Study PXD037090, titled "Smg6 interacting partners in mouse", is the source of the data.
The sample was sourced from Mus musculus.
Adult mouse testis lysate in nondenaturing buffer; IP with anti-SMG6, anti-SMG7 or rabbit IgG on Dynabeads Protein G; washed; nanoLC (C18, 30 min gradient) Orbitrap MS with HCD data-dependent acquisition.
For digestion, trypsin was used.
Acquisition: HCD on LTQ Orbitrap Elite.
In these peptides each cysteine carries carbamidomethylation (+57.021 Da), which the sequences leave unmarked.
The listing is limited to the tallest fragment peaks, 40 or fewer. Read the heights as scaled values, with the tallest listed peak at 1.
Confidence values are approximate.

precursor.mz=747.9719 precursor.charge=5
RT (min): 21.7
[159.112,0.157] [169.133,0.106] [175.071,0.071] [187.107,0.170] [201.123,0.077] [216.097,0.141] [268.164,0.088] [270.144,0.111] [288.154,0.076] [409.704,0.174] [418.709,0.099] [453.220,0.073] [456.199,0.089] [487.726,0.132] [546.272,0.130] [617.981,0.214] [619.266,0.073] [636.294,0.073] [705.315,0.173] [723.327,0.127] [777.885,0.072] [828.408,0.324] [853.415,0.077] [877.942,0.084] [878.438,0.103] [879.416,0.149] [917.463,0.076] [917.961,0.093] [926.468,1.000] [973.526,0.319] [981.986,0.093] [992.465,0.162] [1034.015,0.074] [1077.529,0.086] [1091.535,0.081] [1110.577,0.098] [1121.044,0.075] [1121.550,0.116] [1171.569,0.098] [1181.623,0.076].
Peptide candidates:
* QSSGLYSLSSVVSVTSSSQPVTCNVAHPATNTKVDK	90%
Modified residues: only the fixed ones
Theoretical neutral mass: 3734.8421 Da
Precursor mass error: -5.1 ppm
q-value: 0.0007
Order taken from the database: Q1-S2, S3-Y6, L8-V14, S18-Q19, C23-V25, P28-K36
Ions assigned:
[159.112,0.157] [int SV-CO] [169.133,0.106] [unknown] [175.071,0.071] [int SS] [187.107,0.170] [int SV] [201.123,0.077] [int SL] [216.097,0.141] [b2] [268.164,0.088] [unknown] [270.144,0.111] [int PAT] [288.154,0.076] [int SLS] [409.704,0.174] [unknown] [418.709,0.099] [unknown] [453.220,0.073] [unknown] [456.199,0.089] [unknown] [487.726,0.132] [unknown] [546.272,0.130] [unknown] [617.981,0.214] [y17³⁺] [619.266,0.073] [b6-NH3] [636.294,0.073] [b6] [705.315,0.173] [b7-H2O] [723.327,0.127] [b7] [777.885,0.072] [y14²⁺] [828.408,0.324] [y15²⁺] [853.415,0.077] [unknown] [877.942,0.084] [y16²⁺] [878.438,0.103] [y16²⁺ isotope] [879.416,0.149] [unknown] [917.463,0.076] [y17-H2O²⁺] [917.961,0.093] [y17-NH3²⁺] [926.468,1.000] [y17²⁺] [973.526,0.319] [y9] [981.986,0.093] [y18-NH3²⁺] [992.465,0.162] [b10-H2O] [1034.015,0.074] [y19²⁺] [1077.529,0.086] [y20²⁺] [1091.535,0.081] [b11-H2O] [1110.577,0.098] [y10] [1121.044,0.075] [y21²⁺] [1121.550,0.116] [y21²⁺ isotope] [1171.569,0.098] [y22²⁺] [1181.623,0.076] [y11].